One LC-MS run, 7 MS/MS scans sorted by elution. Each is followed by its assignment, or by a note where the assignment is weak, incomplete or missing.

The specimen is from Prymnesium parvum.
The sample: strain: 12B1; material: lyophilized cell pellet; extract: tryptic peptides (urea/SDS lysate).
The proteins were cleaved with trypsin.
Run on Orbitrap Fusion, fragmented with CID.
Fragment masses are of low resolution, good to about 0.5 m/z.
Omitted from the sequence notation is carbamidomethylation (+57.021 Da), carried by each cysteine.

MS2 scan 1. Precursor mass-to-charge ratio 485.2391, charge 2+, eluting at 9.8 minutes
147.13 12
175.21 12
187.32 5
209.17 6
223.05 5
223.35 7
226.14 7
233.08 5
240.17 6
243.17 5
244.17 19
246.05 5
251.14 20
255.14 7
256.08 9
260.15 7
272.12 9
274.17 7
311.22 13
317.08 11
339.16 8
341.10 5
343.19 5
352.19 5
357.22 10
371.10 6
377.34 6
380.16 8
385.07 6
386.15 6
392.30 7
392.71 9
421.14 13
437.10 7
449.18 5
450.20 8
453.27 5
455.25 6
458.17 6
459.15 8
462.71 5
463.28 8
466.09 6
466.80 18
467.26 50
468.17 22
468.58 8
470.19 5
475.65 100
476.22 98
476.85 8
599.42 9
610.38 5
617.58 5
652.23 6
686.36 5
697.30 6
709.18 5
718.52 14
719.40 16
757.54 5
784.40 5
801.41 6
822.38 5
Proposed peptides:
1. PADSPAGGAAR | 0.85
Ion assignments:
175.21 y1
256.08 a3
317.08 y3
343.19 a4
357.22 y4-17
371.10 b4
450.20 b5-18
476.22 prec-18(2+)
599.42 y7
686.36 y8
784.40 y9-17
801.41 y9

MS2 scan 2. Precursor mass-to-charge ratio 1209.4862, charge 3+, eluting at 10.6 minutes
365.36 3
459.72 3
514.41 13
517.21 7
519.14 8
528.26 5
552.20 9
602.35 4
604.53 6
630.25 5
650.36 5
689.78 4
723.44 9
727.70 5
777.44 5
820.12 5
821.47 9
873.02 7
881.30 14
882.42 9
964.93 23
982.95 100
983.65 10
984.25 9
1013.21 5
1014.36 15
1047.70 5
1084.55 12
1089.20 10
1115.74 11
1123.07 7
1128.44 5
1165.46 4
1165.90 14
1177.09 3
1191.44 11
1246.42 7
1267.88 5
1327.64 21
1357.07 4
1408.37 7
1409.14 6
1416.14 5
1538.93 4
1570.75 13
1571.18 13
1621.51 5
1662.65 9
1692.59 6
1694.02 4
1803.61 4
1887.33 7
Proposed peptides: none found

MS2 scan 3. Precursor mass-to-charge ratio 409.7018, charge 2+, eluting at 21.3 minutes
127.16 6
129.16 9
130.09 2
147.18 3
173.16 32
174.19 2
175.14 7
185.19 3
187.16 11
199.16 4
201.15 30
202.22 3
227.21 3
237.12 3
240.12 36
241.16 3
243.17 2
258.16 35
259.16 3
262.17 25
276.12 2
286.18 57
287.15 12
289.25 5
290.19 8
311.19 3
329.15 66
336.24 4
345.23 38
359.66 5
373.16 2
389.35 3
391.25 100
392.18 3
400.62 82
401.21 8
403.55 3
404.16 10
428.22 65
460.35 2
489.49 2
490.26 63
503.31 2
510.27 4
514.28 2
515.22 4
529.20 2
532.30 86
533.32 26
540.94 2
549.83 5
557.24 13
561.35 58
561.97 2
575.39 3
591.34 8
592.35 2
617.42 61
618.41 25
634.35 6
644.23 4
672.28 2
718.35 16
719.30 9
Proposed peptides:
1. LSGAADER | 0.85
Ion assignments:
173.16 a2
175.14 y1
201.15 b2
240.12 b3-18
258.16 b3
311.19 b4-18
329.15 b4
400.62 prec-18(2+)
490.26 y4
515.22 b6
561.35 y5
644.23 b7

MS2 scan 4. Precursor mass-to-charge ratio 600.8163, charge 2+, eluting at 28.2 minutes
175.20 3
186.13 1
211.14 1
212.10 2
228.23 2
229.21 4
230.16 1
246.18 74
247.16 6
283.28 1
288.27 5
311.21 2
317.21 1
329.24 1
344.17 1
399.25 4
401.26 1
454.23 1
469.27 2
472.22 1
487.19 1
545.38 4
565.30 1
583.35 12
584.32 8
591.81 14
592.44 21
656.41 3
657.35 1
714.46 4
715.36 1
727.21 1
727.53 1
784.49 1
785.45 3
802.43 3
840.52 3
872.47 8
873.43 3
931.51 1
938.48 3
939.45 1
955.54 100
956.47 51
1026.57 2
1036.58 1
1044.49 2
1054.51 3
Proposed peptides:
1. RLEQEAIDAR | 0.98
Ion assignments:
175.20 y1
229.21 y2-17
246.18 y2
399.25 b3
545.38 y5
591.81 prec-18(2+)
785.45 y7-17
802.43 y7
840.52 b7
938.48 b8-17
939.45 b8-17 iso1
955.54 b8
956.47 b8 iso1
1044.49 y9

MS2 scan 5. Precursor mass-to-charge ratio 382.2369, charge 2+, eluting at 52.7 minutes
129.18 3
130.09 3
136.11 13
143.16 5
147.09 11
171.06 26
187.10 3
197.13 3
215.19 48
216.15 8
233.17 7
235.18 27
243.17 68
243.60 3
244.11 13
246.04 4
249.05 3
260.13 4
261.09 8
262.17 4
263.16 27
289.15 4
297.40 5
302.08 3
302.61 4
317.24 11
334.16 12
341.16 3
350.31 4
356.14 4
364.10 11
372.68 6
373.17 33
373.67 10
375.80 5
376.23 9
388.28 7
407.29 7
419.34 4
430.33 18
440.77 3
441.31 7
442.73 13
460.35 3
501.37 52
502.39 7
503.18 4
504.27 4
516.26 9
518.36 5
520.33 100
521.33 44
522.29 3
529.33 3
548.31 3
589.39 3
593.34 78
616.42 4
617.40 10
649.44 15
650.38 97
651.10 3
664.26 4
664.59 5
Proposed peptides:
1. VYLGALK | 0.65
Ion assignments:
130.09 y1-17
136.11 Y immonium
147.09 y1
235.18 a2
243.17 y2-17
260.13 y2
263.16 b2
373.17 prec-18(2+)
376.23 b3
388.28 y4
501.37 y5
502.39 y5 iso1
504.27 b5
589.39 a6
617.40 b6

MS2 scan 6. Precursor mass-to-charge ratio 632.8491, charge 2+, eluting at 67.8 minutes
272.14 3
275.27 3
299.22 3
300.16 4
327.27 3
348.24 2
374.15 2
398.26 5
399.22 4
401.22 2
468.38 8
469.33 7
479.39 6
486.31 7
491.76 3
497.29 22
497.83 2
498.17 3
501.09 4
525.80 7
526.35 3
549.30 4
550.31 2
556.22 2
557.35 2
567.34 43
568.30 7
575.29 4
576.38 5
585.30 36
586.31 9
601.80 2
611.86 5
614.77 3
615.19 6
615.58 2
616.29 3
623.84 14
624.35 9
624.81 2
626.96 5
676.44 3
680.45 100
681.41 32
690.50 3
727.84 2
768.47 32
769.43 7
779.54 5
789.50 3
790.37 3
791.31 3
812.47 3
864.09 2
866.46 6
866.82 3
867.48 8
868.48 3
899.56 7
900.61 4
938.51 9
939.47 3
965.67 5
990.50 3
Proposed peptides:
1. GVGIAVPGNVEPR | 0.65
Ion assignments:
272.14 y2
299.22 a4
327.27 b4
398.26 b5
401.22 y3
479.39 b6-18
497.29 b6
576.38 b7-18
623.84 prec-18(2+)
768.47 y7
769.43 y7 iso1
867.48 y8
868.48 y8 iso1
938.51 y9
939.47 y9 iso1

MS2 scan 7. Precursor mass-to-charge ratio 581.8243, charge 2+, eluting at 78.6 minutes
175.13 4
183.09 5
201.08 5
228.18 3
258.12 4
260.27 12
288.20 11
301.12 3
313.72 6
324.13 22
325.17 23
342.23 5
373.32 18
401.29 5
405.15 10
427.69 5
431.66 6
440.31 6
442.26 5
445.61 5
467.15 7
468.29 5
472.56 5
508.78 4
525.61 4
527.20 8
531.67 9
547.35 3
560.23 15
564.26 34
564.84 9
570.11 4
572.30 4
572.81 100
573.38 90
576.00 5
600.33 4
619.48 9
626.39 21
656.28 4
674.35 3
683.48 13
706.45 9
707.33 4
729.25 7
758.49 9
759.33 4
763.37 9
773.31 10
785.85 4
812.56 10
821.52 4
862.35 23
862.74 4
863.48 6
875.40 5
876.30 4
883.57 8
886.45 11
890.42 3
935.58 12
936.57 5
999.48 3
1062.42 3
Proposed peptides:
1. QVNDSFVILK | 0.98
Ion assignments:
228.18 b2
260.27 y2
324.13 b3-18
325.17 b3-17
342.23 b3
373.32 y3
440.31 b4-17
527.20 b5-17
572.81 prec-18(2+)
619.48 y5
674.35 b6-17
706.45 y6
707.33 y6 iso1
773.31 b7-17
821.52 y7
886.45 b8-17
935.58 y8
936.57 y8 iso1
999.48 b9-17